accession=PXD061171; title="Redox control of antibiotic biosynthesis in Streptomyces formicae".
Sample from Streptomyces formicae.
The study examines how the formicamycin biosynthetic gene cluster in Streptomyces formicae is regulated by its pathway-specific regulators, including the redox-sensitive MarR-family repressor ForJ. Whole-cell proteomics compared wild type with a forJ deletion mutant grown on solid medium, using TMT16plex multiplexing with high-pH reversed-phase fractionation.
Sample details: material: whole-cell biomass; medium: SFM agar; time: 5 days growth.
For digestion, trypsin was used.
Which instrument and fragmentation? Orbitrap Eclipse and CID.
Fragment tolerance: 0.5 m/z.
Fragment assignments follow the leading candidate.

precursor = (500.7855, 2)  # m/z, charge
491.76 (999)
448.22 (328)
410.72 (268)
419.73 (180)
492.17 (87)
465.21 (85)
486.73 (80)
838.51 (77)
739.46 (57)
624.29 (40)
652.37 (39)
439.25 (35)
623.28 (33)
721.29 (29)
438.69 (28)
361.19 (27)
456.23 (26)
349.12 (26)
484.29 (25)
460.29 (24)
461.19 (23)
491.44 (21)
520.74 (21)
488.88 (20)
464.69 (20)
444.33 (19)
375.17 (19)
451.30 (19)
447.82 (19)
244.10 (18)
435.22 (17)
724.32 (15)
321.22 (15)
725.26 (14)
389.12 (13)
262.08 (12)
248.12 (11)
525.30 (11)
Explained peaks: y3 +VGS at 262.08; y4 +S at 349.12; y5 +V at 448.22; b3 +(tmtpro)-FTV at 652.37; b4 +S at 739.46; b5 +V at 838.51; a3 at 624.29; precursor-H2O^2 at 491.76
ID: (tmtpro)-FTVSVGS
Match confidence: 0.99
Also possible: none in contention
Molecular formula: C39[13C]7H74N8[15N]2O14
Calculated mass: 999.5562 Da
Precursor mass error: +0.3 ppm
Matched intensity: 56%
Bonds covered: 4 of 6
From protein: GH64 domain-containing protein (KY5_7068c, A0A291QKP8)
Organism: Streptomyces formicae
Residues whose order the peaks leave open: F1-T2, G6-S7